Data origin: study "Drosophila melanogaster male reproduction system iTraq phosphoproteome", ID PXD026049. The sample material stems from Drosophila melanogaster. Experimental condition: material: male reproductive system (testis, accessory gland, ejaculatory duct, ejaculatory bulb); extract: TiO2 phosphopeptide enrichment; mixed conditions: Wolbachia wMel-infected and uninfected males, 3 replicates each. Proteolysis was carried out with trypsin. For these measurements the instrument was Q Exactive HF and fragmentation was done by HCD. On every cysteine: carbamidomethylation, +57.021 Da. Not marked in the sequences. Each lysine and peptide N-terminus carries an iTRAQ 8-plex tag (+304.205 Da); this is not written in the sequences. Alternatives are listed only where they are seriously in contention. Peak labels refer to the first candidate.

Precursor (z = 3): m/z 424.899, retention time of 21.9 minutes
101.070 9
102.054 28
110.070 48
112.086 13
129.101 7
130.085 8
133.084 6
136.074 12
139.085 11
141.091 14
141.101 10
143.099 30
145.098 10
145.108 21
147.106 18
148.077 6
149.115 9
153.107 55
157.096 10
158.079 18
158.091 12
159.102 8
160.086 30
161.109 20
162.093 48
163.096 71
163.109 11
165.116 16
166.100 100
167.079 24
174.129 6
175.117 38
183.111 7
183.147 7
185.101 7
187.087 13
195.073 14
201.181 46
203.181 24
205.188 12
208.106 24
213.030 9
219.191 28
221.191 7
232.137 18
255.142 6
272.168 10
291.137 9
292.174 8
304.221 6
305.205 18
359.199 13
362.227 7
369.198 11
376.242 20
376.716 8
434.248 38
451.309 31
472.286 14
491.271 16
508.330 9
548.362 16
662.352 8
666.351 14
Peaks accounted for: 175.117 (y1+ +R), 232.137 (y2+ +G), 369.198 (y3+ +H), 185.101 (y3++), 434.248 (b1+ +E), 662.352 (b3+ +ID), 158.091 (y1-NH3+), 102.054 (imm(E)), 110.070 (imm(H)), 112.086 (imm(R-NH3))
Shortlist: {"EIDELHGR": 0.90}
Modifications: only the fixed ones | Formula: C47[13C]7H89N16[15N]O18 | Theoretical neutral mass: 1271.6777 Da | Intensity explained: 18% | Bonds covered: 5 of 7 | From protein: GCS light chain (Gclm, Q9VCW6) | Precursor neutral mass: 1271.675 Da | Stretches of unproven order: I2-D3, E4-L5